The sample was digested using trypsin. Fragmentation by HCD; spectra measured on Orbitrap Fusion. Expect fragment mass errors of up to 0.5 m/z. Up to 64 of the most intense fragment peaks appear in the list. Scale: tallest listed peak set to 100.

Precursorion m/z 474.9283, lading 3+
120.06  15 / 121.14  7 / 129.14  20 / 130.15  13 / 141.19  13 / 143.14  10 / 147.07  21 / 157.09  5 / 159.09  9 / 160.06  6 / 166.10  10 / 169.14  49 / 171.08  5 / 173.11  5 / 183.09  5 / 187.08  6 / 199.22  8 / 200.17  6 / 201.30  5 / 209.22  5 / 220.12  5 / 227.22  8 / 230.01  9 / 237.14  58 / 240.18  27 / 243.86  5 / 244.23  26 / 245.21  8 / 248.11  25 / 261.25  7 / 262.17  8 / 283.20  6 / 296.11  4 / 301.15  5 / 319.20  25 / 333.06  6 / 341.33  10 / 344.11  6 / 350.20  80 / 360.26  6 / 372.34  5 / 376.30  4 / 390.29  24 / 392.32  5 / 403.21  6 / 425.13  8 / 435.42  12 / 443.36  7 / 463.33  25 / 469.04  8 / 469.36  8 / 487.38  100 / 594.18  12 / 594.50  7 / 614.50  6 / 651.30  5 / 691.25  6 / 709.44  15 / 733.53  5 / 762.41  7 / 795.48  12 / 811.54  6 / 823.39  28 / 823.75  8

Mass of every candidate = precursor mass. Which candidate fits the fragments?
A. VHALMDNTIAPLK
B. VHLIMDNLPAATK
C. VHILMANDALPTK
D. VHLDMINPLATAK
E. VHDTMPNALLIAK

The answer is B, VHLIMDNLPAATK. Matched b and y ions per candidate: 4 for A, 16 for B, 11 for C, 10 for D and 7 for E.

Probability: 99%
Assigned peaks:
129.14 → y1-H2O
147.07 → y1
209.22 → a2
237.14 → b2
244.23 → y5++
248.11 → y2
319.20 → y3
350.20 → b3
390.29 → y4
463.33 → b4
487.38 → y5
709.44 → b6
823.39 → b7